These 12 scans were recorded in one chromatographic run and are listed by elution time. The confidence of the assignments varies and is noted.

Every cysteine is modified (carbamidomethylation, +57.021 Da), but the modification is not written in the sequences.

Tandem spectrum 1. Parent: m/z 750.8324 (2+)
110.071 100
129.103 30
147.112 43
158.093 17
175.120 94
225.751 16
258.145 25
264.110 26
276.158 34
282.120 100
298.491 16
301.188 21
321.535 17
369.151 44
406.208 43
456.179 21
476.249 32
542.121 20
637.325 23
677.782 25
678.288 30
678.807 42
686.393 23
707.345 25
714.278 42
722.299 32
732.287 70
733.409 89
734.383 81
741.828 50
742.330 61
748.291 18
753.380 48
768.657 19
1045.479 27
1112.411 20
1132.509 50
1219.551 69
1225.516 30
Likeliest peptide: no confident match

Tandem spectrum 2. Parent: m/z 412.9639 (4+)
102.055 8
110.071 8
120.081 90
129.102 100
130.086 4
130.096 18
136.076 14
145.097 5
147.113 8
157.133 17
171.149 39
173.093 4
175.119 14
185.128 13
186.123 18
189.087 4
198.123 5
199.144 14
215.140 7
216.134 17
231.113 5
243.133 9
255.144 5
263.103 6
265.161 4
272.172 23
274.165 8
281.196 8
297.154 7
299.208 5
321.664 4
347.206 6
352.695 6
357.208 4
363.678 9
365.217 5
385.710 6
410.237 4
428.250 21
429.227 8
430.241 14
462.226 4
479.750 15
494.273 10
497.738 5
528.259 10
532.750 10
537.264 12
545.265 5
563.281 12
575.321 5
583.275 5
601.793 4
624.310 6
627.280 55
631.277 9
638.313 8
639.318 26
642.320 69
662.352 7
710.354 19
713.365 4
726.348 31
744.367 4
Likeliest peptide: GKIEFDTSKPDGTPR selected as M+1
Reliability: 0.99
Organism: Rhizobium johnstonii
Fragment matches:
m/z 120.081: immonium F
m/z 642.320: y_6
m/z 272.172: y_2
m/z 428.250: b_4
m/z 186.123: b_2
m/z 479.750: y_9++
m/z 430.241: y_4
m/z 175.119: y_1
m/z 537.264: y_10++
m/z 528.259: y_10-H2O++
m/z 429.227: y_8++
m/z 102.055: immonium E
m/z 281.196: b_3-H2O
m/z 638.313: b_12++
m/z 385.710: y_7++
m/z 624.310: y_6-H2O
m/z 299.208: b_3
m/z 575.321: b_5
m/z 255.144: y_2-NH3
m/z 545.265: y_5
m/z 321.664: y_6++
m/z 601.793: y_11-H2O++
m/z 410.237: b_4-H2O

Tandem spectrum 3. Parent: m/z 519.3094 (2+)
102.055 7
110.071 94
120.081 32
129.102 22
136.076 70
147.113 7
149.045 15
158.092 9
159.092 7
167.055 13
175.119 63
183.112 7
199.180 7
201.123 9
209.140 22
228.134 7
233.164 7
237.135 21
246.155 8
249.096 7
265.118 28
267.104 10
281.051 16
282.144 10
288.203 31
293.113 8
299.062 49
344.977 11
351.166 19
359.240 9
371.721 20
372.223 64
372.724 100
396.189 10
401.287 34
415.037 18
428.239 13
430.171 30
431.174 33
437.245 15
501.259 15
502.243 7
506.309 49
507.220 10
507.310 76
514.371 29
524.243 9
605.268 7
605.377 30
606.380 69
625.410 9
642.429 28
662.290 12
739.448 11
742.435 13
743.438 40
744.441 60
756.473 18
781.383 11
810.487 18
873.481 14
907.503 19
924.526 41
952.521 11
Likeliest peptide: IN[Ammonia-loss]ANQLIIR
Reliability: 0.20
Close rivals: INAN[Ammonia-loss]QLIIR (confidence 0.10)
The peaks do not settle the modification site.
Fragment matches, assuming the first:
m/z 175.119: y_1
m/z 924.526: y_8
m/z 401.287: y_3
m/z 288.203: y_2
m/z 514.371: y_4
m/z 642.429: y_5
m/z 265.118: b_3-NH3
m/z 907.503: y_8-NH3
m/z 810.487: y_7-NH3
m/z 756.473: y_6
m/z 739.448: y_6-NH3
m/z 507.220: b_5-NH3
m/z 396.189: b_4
m/z 282.144: b_3
m/z 524.243: b_5
m/z 158.092: y_1-NH3
m/z 183.112: a_2

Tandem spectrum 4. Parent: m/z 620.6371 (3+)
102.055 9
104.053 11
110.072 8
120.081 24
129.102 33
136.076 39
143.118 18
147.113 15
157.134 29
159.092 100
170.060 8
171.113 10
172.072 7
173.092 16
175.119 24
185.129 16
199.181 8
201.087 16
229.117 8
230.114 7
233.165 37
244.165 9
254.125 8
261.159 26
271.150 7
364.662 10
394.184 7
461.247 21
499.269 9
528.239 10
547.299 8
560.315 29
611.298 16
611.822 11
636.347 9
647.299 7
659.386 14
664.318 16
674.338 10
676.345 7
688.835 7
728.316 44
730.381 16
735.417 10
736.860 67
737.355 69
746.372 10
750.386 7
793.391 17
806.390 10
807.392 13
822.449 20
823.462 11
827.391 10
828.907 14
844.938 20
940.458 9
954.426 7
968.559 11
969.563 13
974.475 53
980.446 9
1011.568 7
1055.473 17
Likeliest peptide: AEWPSWKPTNDMIQR selected as M+1
Reliability: 0.60
Fragment matches:
m/z 159.092: immonium W
m/z 737.355: y_12++ iso1
m/z 736.860: y_12++
m/z 974.475: y_8
m/z 175.119: y_1
m/z 173.092: a_2
m/z 201.087: b_2
m/z 104.053: immonium M
m/z 102.055: immonium E
m/z 499.269: internal PSWK
m/z 547.299: y_4

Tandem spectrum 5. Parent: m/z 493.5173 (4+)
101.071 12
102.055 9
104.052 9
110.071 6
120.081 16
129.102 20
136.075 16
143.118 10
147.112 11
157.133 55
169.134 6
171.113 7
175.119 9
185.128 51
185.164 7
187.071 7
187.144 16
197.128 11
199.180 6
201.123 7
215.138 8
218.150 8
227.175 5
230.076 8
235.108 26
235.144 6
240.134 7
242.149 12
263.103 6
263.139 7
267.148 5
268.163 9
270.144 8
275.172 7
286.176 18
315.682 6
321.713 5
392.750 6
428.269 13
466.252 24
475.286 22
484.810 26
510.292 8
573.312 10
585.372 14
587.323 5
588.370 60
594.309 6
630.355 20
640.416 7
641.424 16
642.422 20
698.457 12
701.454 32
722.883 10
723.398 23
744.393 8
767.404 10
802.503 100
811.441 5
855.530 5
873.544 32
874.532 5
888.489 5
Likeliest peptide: N[Deamidated]GLQIGEIAGHLHPSATVR
Reliability: 0.55
Close rivals: AVAGEAVGYAHAGDLSVAALK selected as M+1 (confidence 0.10); NGLQIGEIAGHLHPSATVR selected as M+1 (confidence 0.05)
Fragment matches, assuming the first:
m/z 630.355: y_6
m/z 101.071: immonium Q
m/z 767.404: y_7
m/z 722.883: y_14++
m/z 573.312: y_11++
m/z 102.055: immonium E
m/z 175.119: y_1
m/z 594.309: b_12-NH3++
m/z 110.071: immonium H
m/z 315.682: y_6++

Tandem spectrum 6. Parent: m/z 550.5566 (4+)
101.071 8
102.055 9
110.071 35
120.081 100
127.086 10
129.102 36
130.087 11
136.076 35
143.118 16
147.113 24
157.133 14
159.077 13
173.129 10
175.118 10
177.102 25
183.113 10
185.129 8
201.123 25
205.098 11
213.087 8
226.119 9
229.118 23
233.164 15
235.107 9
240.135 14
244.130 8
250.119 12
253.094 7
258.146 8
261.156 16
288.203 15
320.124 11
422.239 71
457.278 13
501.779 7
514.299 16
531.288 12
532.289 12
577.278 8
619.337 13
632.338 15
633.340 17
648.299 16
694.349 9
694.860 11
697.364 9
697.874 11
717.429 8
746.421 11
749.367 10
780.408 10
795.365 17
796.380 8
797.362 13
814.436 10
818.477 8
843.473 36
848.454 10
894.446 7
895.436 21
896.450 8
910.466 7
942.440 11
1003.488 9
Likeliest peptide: LDGAAAHIVIPANHTFLPVNK selected as M+1
Reliability: 0.90
Fragment matches:
m/z 120.081: immonium F
m/z 129.102: y_1-H2O
m/z 110.071: immonium H
m/z 201.123: a_2
m/z 147.113: y_1
m/z 229.118: b_2
m/z 261.156: y_2
m/z 619.337: y_11++
m/z 457.278: y_4
m/z 130.087: y_1-NH3
m/z 848.454: b_9
m/z 244.130: y_2-NH3
m/z 818.477: y_7
m/z 717.429: y_6
m/z 258.146: a_3

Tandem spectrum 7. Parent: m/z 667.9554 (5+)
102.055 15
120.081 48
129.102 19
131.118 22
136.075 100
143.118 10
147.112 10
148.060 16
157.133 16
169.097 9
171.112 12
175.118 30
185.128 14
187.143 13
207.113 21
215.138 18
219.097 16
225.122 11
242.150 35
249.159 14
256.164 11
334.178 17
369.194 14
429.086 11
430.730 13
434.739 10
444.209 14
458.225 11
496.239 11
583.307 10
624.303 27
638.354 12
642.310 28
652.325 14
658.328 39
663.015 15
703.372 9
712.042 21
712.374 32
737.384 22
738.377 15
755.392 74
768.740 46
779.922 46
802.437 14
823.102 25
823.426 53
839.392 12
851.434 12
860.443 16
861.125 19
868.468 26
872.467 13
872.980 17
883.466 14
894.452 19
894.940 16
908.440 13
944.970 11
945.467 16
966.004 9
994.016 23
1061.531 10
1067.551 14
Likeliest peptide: LQSDPTIIYGLFGGEGKPADRPIYQSDLKR selected as M+1
Reliability: 0.90
Fragment matches:
m/z 136.075: immonium Y
m/z 755.392: b_7
m/z 120.081: immonium F
m/z 768.740: y_21+++
m/z 779.922: y_13++
m/z 242.150: b_2
m/z 712.374: y_19+++ iso1
m/z 175.118: y_1
m/z 642.310: b_6
m/z 624.303: b_6-H2O
m/z 868.468: b_8
m/z 823.102: y_22+++
m/z 994.016: y_18++
m/z 737.384: b_7-H2O
m/z 712.042: y_19+++
m/z 215.138: internal TI
m/z 334.178: internal IYG
m/z 738.377: b_7-NH3
m/z 663.015: y_18+++
m/z 102.055: immonium E
m/z 444.209: b_4
m/z 1067.551: y_19++
m/z 187.143: internal TI-CO
m/z 872.467: y_15++
m/z 171.112: internal GL
m/z 638.354: y_10++
m/z 851.434: b_8-NH3
m/z 225.122: b_2-NH3
m/z 143.118: internal GL-CO
m/z 169.097: internal PA

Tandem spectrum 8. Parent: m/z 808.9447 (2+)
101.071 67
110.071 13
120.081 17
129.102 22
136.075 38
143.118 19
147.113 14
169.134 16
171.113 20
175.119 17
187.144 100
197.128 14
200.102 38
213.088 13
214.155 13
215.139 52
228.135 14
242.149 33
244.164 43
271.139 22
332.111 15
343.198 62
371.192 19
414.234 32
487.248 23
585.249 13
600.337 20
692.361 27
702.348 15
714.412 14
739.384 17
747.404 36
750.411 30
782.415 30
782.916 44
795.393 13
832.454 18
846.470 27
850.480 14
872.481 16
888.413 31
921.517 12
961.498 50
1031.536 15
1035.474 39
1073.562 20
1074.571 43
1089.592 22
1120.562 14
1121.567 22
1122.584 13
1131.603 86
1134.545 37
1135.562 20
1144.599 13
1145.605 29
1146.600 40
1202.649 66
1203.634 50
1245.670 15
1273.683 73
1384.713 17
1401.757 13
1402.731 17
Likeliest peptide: TIQAAGLDVFLNEPK selected as M+1
Reliability: 0.99
Fragment matches:
m/z 187.144: a_2
m/z 1131.603: y_10
m/z 1273.683: y_12
m/z 101.071: immonium Q
m/z 1202.649: y_11
m/z 343.198: b_3
m/z 215.139: b_2
m/z 961.498: y_8
m/z 244.164: y_2
m/z 1074.571: y_9
m/z 200.102: internal QA
m/z 747.404: y_6
m/z 242.149: internal IQ
m/z 414.234: b_4
m/z 692.361: y_13-H2O++
m/z 846.470: y_7
m/z 487.248: y_4
m/z 271.139: internal QAA
m/z 129.102: y_1-H2O
m/z 171.113: internal GL
m/z 600.337: y_5
m/z 143.118: internal GL-CO
m/z 120.081: immonium F
m/z 1384.713: y_13-NH3
m/z 197.128: b_2-H2O
m/z 228.135: internal LN
m/z 147.113: y_1
m/z 1401.757: y_13
m/z 214.155: internal IQ-CO

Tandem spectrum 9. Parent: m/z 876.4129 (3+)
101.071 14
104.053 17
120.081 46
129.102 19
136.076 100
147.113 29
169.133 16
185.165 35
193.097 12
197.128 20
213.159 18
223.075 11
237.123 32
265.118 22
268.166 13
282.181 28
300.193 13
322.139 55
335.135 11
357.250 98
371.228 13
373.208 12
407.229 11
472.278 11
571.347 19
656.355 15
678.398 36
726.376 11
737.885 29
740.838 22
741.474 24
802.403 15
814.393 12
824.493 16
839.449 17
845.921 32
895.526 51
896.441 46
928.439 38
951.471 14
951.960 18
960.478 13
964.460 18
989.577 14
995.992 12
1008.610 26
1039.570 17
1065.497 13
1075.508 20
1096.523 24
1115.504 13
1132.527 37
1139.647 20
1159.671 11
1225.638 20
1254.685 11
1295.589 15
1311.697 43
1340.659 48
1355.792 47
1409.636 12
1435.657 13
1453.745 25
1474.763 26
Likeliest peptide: TYGLPVVVSNCSNNYGPFHFPEK selected as M+1
Reliability: 0.15
Close rivals: TYGLPVVVSNCSN[Deamidated]NYGPFHFPEK (confidence 0.10); TYGLPVVVSN[Deamidated]CSNNYGPFHFPEK (confidence 0.10); TYGLPVVVSNCSNN[Deamidated]YGPFHFPEK (confidence 0.10)
Deamidation and a 13C precursor both add about 1 Da.
Fragment matches, assuming the first:
m/z 136.076: immonium Y
m/z 322.139: b_3
m/z 120.081: immonium F
m/z 237.123: a_2
m/z 147.113: y_1
m/z 1096.523: y_19++
m/z 265.118: b_2
m/z 129.102: y_1-H2O
m/z 268.166: internal GLP
m/z 373.208: y_3
m/z 335.135: internal NYG

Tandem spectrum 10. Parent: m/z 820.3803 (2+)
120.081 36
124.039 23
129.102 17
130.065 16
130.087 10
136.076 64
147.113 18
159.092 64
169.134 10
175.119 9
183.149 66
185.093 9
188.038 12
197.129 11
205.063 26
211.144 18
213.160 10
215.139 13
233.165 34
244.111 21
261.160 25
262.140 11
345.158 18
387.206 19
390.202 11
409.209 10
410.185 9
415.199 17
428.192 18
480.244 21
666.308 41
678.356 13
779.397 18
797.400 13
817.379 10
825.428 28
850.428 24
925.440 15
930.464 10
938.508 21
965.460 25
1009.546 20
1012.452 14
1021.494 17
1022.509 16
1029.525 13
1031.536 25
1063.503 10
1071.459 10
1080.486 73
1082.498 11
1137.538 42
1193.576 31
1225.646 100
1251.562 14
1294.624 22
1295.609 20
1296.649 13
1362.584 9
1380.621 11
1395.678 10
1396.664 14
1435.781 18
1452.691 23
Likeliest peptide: WGTTIDDALGEAFDK selected as M+1
Reliability: 0.90
Fragment matches:
m/z 1080.486: y_10
m/z 159.092: immonium W
m/z 666.308: y_6
m/z 120.081: immonium F
m/z 1193.576: y_11
m/z 965.460: y_9
m/z 850.428: y_8
m/z 1452.691: y_14
m/z 1294.624: y_12
m/z 244.111: b_2
m/z 480.244: y_4
m/z 779.397: y_7
m/z 428.192: b_4-H2O
m/z 147.113: y_1
m/z 345.158: b_3
m/z 129.102: y_1-H2O
m/z 390.202: y_7++
m/z 262.140: y_2
m/z 409.209: y_3
m/z 1395.678: y_13
m/z 130.087: y_1-NH3

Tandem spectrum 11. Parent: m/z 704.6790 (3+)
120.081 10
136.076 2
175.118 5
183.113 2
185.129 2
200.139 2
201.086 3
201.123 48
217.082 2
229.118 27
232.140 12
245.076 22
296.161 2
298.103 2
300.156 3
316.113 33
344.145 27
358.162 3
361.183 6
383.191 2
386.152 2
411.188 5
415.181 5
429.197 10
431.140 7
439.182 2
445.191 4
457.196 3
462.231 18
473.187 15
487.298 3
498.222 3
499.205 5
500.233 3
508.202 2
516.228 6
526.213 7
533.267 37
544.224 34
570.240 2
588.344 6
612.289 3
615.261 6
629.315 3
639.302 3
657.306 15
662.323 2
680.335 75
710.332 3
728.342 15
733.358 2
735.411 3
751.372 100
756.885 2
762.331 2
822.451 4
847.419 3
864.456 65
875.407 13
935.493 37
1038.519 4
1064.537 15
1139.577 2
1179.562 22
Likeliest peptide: DSGHFLAFPTTDSFTAQIR selected as M+1
Reliability: 0.99
Fragment matches:
m/z 544.224: b_5
m/z 657.306: b_6
m/z 728.342: b_7
m/z 875.407: b_8
m/z 429.197: b_8-H2O++
m/z 120.081: immonium F
m/z 526.213: b_5-H2O
m/z 588.344: y_5
m/z 175.118: y_1
m/z 822.451: y_7
m/z 1038.519: y_9
m/z 735.411: y_6
m/z 487.298: y_4
m/z 710.332: b_7-H2O
m/z 1139.577: y_10
m/z 762.331: b_14++

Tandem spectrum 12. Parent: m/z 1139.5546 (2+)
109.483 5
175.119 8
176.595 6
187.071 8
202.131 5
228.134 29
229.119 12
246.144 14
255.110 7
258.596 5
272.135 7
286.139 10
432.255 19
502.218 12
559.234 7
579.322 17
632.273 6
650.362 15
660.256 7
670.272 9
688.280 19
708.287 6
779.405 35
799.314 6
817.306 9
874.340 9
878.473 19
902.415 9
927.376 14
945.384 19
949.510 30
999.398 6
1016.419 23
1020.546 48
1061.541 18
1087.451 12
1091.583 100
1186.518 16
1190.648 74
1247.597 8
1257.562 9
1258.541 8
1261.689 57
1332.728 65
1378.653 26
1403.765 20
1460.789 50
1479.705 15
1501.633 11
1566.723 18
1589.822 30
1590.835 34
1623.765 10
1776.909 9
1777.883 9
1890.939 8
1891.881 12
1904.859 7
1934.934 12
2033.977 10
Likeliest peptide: ADVTDGEEGAAAVAAAVEAFGSLR selected as M+1
Reliability: 0.99
Fragment matches:
m/z 1091.583: y_11
m/z 1190.648: y_12
m/z 1332.728: y_14
m/z 1261.689: y_13
m/z 1460.789: y_16
m/z 1020.546: y_10
m/z 779.405: y_7
m/z 1590.835: y_17 iso1
m/z 1589.822: y_17
m/z 949.510: y_9
m/z 1016.419: b_11
m/z 1403.765: y_15
m/z 945.384: b_10
m/z 688.280: b_7
m/z 878.473: y_8
m/z 432.255: y_4
m/z 579.322: y_5
m/z 1186.518: b_13
m/z 650.362: y_6
m/z 927.376: b_10-H2O
m/z 502.218: b_5
m/z 1087.451: b_12
m/z 229.119: internal VE
m/z 286.139: b_3
m/z 874.340: b_9
m/z 670.272: b_7-H2O
m/z 1257.562: b_14
m/z 187.071: b_2
m/z 175.119: y_1
m/z 1890.939: y_20
m/z 559.234: b_6
m/z 799.314: b_8-H2O

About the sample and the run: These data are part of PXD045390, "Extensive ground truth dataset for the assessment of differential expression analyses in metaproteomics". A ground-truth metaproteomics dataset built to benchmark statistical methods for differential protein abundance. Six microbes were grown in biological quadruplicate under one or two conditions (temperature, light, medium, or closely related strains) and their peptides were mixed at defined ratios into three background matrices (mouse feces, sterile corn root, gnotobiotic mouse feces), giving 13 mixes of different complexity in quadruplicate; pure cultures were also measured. Cleavage enzyme: trypsin. Tandem mass spectra were obtained on Orbitrap Exploris 480 by means of HCD fragmentation.